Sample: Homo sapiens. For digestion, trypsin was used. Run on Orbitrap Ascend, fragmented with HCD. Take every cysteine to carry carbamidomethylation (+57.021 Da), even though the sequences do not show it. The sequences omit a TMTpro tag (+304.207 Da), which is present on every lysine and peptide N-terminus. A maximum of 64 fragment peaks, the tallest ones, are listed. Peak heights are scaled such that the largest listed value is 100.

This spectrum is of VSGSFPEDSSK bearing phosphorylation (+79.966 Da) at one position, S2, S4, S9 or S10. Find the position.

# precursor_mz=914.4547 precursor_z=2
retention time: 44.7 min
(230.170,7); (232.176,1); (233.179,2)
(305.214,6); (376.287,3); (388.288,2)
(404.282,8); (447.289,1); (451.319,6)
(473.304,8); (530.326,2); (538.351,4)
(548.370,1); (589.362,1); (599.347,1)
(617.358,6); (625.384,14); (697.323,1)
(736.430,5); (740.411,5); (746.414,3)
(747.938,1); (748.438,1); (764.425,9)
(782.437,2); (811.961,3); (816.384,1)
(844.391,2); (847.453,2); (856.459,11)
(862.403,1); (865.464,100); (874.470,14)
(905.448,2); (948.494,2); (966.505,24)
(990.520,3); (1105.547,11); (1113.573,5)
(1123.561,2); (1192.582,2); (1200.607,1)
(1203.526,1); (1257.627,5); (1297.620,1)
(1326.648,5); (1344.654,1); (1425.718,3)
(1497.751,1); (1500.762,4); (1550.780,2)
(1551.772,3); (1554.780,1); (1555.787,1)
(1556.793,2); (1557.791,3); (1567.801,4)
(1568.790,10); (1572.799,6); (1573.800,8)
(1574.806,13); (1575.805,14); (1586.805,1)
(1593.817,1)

The site is S2, and the peptide is written VS(+79.97)GSFPEDSSK. The ions y8 at 1200.607 and y9 at 1257.627 fit S2 and not S4. Fits S2, not S9: y3 at 625.384, y6 at 966.505 and y9 at 1257.627. Checked against y3 at 625.384, y6 at 966.505 and y9 at 1257.627: S2 fits, no fit for S10.

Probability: 99%
Interpreted peaks: 451.319 -> y1; 538.351 -> y2; 625.384 -> y3; 740.411 -> y4; 966.505 -> y6; 1113.573 -> y7; 1200.607 -> y8; 1257.627 -> y9; 404.282 -> b1; 862.403 -> b5; 1203.526 -> b8; 948.494 -> y6-H2O; 1326.648 -> y10-H3PO4; 473.304 -> b2-H3PO4; 530.326 -> b3-H3PO4; 617.358 -> b4-H3PO4; 697.323 -> b4-H2O; 764.425 -> b5-H3PO4; 844.391 -> b5-H2O; 990.520 -> b7-H3PO4; 1105.547 -> b8-H3PO4; 1192.582 -> b9-H3PO4; 376.287 -> a1; 865.464 -> parent-H3PO4 2+; 905.448 -> parent-H2O 2+; 305.214 -> intact tag